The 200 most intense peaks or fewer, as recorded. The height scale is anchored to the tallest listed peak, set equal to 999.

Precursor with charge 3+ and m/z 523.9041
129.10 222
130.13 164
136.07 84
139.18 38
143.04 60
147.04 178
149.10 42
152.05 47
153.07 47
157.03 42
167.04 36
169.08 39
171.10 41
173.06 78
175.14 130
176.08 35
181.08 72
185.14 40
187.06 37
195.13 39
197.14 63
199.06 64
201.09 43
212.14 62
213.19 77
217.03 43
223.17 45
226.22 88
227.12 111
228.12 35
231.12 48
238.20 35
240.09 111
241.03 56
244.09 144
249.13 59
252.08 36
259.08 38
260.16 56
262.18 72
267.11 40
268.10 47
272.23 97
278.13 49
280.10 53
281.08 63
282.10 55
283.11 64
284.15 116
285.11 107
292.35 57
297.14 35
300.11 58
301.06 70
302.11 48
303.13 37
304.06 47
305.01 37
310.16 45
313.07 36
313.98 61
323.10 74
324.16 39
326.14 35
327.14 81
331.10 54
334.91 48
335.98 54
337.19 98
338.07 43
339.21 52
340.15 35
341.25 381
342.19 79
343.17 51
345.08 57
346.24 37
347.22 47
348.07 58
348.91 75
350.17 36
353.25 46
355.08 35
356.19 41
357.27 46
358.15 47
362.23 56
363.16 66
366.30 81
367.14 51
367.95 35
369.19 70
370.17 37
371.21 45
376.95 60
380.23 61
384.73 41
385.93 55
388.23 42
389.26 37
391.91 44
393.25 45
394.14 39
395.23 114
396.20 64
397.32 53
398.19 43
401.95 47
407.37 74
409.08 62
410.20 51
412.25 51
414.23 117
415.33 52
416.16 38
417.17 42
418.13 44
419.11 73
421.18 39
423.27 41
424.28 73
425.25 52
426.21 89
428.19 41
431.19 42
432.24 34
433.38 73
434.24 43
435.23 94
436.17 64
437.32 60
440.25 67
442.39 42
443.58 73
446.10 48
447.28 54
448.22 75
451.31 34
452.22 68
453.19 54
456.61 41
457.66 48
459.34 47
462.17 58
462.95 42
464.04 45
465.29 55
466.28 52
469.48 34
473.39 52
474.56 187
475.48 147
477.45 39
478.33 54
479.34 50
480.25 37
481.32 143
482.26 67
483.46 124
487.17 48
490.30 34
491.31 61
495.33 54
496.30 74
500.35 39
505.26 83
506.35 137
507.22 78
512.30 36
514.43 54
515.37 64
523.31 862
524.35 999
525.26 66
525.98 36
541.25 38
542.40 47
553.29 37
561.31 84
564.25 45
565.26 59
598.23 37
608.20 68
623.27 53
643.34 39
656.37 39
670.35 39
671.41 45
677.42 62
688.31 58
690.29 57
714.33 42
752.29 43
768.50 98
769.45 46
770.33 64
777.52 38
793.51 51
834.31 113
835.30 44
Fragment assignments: [(341.25, "y3"), (129.10, "a1 or y1-H2O"), (474.56, "b8++"), (147.04, "y1"), (244.09, "y2"), (414.23, "b3"), (834.31, "b7"), (505.26, "y9++ or y4-NH3"), (690.29, "b5"), (623.27, "y5"), (835.30, "b7 isotope")]
Top hit: RQEM[Oxidation]ESGITT[Phospho]PPK (75%); RQEM[Oxidation]ESGIT[Phospho]TPPK (15%); RQEM[Oxidation]ES[Phospho]GITTPPK (10%)
Positional isomers that this scan does not fully resolve.
From protein: Neurofibromin (Nf1, Q04690) | Location: 2558-2570 | Neutral mass: 1568.690 Da

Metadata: The specimen is from Mus musculus. The measurements were made on Orbitrap Fusion Lumos. Low-resolution MS/MS; allow 0.5 m/z on fragment masses.